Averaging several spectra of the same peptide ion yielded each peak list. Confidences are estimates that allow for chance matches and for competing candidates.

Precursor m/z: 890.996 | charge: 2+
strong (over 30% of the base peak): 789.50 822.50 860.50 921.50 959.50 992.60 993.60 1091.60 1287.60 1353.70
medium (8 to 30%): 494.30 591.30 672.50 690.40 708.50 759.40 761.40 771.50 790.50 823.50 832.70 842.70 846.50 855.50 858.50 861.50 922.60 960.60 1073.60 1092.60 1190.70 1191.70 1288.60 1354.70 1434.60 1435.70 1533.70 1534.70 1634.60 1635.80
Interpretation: GISGIYVVAVNDVFVTK
Confidence: 99%
Calculated mass: 1779.9771 Da
Matched peaks: 494.30 [y_4]; 591.30 [b_6]; 672.50 [b_7-H2O]; 690.40 [b_7]; 708.50 [y_6]; 771.50 [b_8-H2O]; 789.50 [b_8]; 790.50 [b_8+i]; 822.50 [y_7]; 823.50 [y_7+i]; 860.50 [b_9]; 861.50 [b_9+i]; 921.50 [y_8]; 922.60 [y_8+i]; 959.50 [b_10]; 960.60 [b_10+i]; 992.60 [y_9]; 993.60 [y_9+i]; 1073.60 [b_11]; 1091.60 [y_10]; 1092.60 [y_10+i]; 1190.70 [y_11]; 1191.70 [y_11+i]; 1287.60 [b_13]; 1288.60 [b_13+i]; 1353.70 [y_12]; 1354.70 [y_12+i]; 1434.60 [b_14]; 1435.70 [b_14+i]; 1533.70 [b_15]; 1534.70 [b_15+i]

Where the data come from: Sample source (organism): Schizosaccharomyces pombe. Peptides were fragmented with CID. MS2 resolution: low (0.5 m/z tolerance).